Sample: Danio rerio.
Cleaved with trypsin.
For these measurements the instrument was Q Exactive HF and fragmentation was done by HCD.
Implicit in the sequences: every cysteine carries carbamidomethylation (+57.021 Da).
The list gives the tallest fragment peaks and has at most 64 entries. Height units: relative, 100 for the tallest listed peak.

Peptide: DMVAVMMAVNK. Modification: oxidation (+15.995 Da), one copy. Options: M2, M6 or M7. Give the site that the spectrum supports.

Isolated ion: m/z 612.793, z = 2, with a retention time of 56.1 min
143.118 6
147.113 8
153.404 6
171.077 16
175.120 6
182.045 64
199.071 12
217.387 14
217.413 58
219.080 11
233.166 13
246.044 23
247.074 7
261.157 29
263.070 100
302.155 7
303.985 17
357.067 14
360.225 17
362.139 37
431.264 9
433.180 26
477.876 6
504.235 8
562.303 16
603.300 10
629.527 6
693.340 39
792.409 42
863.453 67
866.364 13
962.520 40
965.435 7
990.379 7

b2 at 263.070, y7 at 792.409 and y8 at 863.453 can be matched with the modification on M2, but not with it on M6. Looking at b2 at 263.070, y7 at 792.409 and y8 at 863.453, the match is with M2, not with M7. Site = M2; peptide = DM(+15.99)VAVMMAVNK.

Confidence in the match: high
Fragment ions: {"147.113": "y1", "199.071": "b2-64", "261.157": "y2", "263.070": "b2", "302.155": "int(AVM)", "360.225": "y3", "362.139": "b3", "431.264": "y4", "433.180": "b4", "562.303": "y5", "693.340": "y6", "792.409": "y7", "863.453": "y8", "962.520": "y9"}